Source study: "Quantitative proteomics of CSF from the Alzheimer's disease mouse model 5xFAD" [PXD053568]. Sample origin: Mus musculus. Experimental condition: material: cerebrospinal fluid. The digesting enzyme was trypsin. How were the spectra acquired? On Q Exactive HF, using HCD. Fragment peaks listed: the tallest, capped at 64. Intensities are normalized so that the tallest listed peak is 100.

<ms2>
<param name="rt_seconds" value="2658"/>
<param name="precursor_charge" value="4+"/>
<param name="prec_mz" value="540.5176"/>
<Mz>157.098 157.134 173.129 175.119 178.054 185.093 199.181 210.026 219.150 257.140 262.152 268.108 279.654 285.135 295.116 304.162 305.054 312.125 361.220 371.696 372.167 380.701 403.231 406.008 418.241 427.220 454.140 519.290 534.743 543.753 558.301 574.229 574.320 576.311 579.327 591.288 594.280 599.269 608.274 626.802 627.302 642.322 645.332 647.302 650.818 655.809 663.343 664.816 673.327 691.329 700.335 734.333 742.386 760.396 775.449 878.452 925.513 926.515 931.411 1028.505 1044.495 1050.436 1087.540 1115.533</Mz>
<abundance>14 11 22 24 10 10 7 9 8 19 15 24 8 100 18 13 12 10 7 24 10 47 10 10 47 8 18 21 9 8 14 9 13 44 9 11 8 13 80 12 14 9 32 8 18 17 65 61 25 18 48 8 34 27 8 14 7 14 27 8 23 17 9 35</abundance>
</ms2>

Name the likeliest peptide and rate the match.
FHSSDIQRDELAPSGTGVSR
Match confidence: near certain

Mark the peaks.
175.119 -> y1, 262.152 -> y2, 361.220 -> y3, 418.241 -> y4, 519.290 -> y5, 576.311 -> y6, 663.343 -> y7, 760.396 -> y8, 380.701 -> y8²⁺, 285.135 -> b2, 372.167 -> b3, 574.229 -> b5, 543.753 -> b9²⁺, 608.274 -> b10²⁺, 664.816 -> b11²⁺, 700.335 -> b12²⁺, 558.301 -> y6-H2O, 279.654 -> y6-H2O²⁺, 645.332 -> y7-H2O, 742.386 -> y8-H2O, 371.696 -> y8-H2O²⁺, 926.515 -> y10-H2O, 534.743 -> b9-H2O²⁺, 599.269 -> b10-H2O²⁺, 655.809 -> b11-H2O²⁺, 691.329 -> b12-H2O²⁺, 257.140 -> a2, 157.098 -> internal-GV, 185.093 -> internal-PS

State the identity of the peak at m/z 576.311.
m/z 576.311 represents y6, namely the last 6 residues (GTGVSR), charge 1+.

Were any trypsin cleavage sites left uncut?
Cleavage did not occur after R8; the total is 1.

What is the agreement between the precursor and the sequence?
Theoretical m/z 540.5174; mass error +0.5 ppm.